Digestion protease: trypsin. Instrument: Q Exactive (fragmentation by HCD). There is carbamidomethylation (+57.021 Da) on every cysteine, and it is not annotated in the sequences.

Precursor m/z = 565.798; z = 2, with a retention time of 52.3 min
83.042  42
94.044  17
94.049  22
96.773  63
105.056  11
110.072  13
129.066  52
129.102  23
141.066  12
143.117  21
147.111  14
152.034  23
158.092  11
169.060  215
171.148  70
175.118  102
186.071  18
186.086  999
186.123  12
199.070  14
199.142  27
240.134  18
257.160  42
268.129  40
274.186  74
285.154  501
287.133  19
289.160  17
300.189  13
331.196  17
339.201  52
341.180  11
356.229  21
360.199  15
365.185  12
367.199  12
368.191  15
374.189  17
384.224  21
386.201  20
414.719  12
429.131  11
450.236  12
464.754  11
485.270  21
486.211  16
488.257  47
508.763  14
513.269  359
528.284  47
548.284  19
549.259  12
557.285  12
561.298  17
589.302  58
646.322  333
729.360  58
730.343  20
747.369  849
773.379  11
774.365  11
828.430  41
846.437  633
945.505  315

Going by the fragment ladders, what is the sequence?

Neutral mass 1129.581 Da (precursor m/z 565.798, 2+).

Stepping through the y ions from the C-terminus, beginning from water plus a proton (19.018):
y1 175.118: +156.100 = R
y2 289.160: +114.042 = N
y3 360.199: +71.039 = A
y4 488.257: +128.058 = Q
y5 589.302: +101.045 = T
y6 646.322: +57.020 = G
y7 747.369: +101.047 = T
y8 846.437: +99.068 = V
y9 945.505: +99.068 = V
Between the last y ion and the whole peptide (MH+): 185.08 = maybe A + N, or G + Q; order not shown

b series read N-terminus first; origin at a proton (1.007):
b2 186.086: +185.079 = maybe A + N, or G + Q; order not shown
b3 285.154: +99.068 = V
b4 384.224: +99.070 = V
b5 485.270: +101.046 = T

Partial sequence: [gap 185.079]VVTGTQANR.

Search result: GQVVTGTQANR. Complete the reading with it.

GQ accounts for the 185.079 gap (calc. 185.080).
Peptide mass: 1129.584 Da (calculated).

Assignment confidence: 0.99
Annotation:
| m/z | ion |
|---|---|
| 175.118 | y1 |
| 289.160 | y2 |
| 360.199 | y3 |
| 488.257 | y4 |
| 589.302 | y5 |
| 646.322 | y6 |
| 747.369 | y7 |
| 374.189 | y7²⁺ |
| 846.437 | y8 |
| 945.505 | y9 |
| 186.086 | b2 |
| 285.154 | b3 |
| 384.224 | b4 |
| 485.270 | b5 |
| 729.360 | y7-H2O |
| 730.343 | y7-NH3 |
| 365.185 | y7-H2O²⁺ |
| 828.430 | y8-H2O |
| 414.719 | y8-H2O²⁺ |
| 528.284 | y10-H2O²⁺ |
| 169.060 | b2-NH3 |
| 268.129 | b3-NH3 |
| 367.199 | b4-NH3 |
| 158.092 | a2 |
| 257.160 | a3 |
| 356.229 | a4 |
| 557.285 | parent-NH3²⁺ |
| 171.148 | int. VV-CO |
| 199.142 | int. VV |
| 287.133 | int. GTQ |
| 300.189 | int. VVT |